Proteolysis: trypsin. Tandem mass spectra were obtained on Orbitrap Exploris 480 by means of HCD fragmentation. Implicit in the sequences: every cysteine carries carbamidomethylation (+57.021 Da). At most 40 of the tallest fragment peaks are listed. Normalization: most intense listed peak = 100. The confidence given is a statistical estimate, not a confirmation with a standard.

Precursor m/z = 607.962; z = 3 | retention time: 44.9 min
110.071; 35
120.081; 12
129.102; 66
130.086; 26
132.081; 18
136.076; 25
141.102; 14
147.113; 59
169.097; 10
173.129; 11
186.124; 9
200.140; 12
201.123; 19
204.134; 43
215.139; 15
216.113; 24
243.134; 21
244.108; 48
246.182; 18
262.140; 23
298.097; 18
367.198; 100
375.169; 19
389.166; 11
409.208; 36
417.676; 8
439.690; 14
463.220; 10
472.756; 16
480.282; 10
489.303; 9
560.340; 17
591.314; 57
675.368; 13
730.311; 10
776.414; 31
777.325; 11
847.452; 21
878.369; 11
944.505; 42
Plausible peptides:
* GWVHCHTPATDASGVVK - very high, 99%
Bond coverage: 11 of 16; Observed mass: 1820.864 Da; Stretches of unproven order: G1-W2, V3-H6, S13-G14
Identified fragments: 147.11: y1; 246.18: y2; 173.13: y3^2+; 489.30: y5; 560.34: y6; 675.37: y7; 776.41: y8; 847.45: y9; 944.51: y10; 472.76: y10^2+; 244.11: b2; 777.33: b6; 389.17: b6^2+; 878.37: b7; 439.69: b7^2+; 129.10: y1-H2O; 130.09: y1-NH3; 730.31: b14-H2O^2+; 216.11: a2; 141.10: internal PA-CO; 169.10: internal PA; 298.10: internal HC; 110.07: imm H